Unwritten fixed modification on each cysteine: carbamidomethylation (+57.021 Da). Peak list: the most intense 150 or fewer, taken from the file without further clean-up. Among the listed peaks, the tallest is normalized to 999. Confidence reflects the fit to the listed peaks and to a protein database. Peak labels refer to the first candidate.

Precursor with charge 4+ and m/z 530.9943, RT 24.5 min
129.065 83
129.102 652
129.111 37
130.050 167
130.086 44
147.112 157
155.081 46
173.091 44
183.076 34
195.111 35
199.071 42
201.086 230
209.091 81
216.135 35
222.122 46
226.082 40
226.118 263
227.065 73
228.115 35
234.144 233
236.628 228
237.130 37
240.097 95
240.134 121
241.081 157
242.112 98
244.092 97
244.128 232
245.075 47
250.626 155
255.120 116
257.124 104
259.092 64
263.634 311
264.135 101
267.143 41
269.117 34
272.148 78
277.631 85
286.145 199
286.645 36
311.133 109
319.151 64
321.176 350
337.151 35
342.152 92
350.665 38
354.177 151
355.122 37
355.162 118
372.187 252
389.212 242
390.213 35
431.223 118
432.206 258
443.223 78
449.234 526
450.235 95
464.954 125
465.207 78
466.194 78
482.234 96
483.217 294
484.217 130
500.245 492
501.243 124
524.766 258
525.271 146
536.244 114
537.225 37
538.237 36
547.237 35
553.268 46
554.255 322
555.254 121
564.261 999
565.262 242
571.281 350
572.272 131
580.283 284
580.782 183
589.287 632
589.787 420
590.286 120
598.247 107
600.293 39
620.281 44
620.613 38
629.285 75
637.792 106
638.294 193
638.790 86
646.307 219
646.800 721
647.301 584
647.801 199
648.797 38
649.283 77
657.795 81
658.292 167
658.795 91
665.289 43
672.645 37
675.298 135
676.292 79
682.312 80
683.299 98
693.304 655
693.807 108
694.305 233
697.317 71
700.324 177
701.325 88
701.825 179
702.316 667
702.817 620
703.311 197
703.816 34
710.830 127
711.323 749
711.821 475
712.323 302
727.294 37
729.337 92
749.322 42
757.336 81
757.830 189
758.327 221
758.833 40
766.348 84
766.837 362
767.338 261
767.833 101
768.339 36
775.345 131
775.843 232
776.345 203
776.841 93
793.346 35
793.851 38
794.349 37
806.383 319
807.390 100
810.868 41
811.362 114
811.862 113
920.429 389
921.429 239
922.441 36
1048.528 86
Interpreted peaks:
y1	147.11
y2	234.14
y3	321.18
y4	449.23
y5	564.26
y6	693.30
y7	806.38
y8	920.43
y9	1048.53
y9 2+	524.77
y10 2+	589.29
y11 2+	646.80
y12 2+	711.32
y13 2+	775.84
y14 2+	811.36
b2	244.13
b3	372.19
b4	500.25
b4 2+	250.63
b5	571.28
b5 2+	286.15
b6	700.32
b6 2+	350.67
b9 2+	537.23
b11 2+	658.29
y1-H2O	129.10
y1-NH3	130.09
y4-H2O	431.22
y4-NH3	432.21
y5-NH3	547.24
y6-H2O	675.30
y10-H2O 2+	580.28
y11-H2O 2+	637.79
y12-H2O 2+	702.32
y13-H2O 2+	766.84
b2-H2O	226.12
b3-H2O	354.18
b3-NH3	355.16
b4-H2O	482.23
b4-NH3	483.22
b4-NH3 2+	242.11
b5-H2O	553.27
b5-NH3	554.26
b5-NH3 2+	277.63
b6-H2O	682.31
b6-NH3	683.30
b6-NH3 2+	342.15
b11-H2O 2+	649.28
a2	216.14
int AE-CO	173.09
int AE-H2O	183.08
int AE	201.09
int EN(deam)-H2O	227.07
int EE-H2O	241.08
int DQ	244.09
int EN(deam)	245.08
int QQ	257.12
int EE	259.09
b5 2+ isotope	286.65
y4 isotope	450.24
b4-NH3 isotope	484.22
y9 2+ isotope	525.27
b5-NH3 isotope	555.25
y5 isotope	565.26
y10-H2O 2+ isotope	580.78
y10 2+ isotope	589.79
y10 2+ 2nd isotope	590.29
y11 2+ isotope	647.30
y11 2+ 2nd isotope	647.80
b11 2+ isotope	658.80
y6 isotope	694.31
b6 isotope	701.33
y12-H2O 2+ isotope	702.82
y12 2+ isotope	711.82
y12 2+ 2nd isotope	712.32
y13-H2O 2+ isotope	767.34
y13-H2O 2+ 2nd isotope	767.83
y13-H2O 2+ 3rd isotope	768.34
y13 2+ isotope	776.35
y13 2+ 2nd isotope	776.84
y7 isotope	807.39
y14 2+ isotope	811.86
y8 isotope	921.43
Matches:
#1 DKQQAEEN(deam)EKNLEDQSSK (0.98)
Modified residues: deamidation on N8 | Elemental formula: C84H137N25O39 | Precursor error: -1.2 ppm | Explained intensity: 76% | Protein match: Raftlin (RFTN1, Q14699) | Species: Homo sapiens | Neutral mass: 2119.948 Da | Order taken from the database: D1-K2

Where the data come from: The sample derives from Homo sapiens. Digestion enzyme: trypsin. Frag. method: HCD.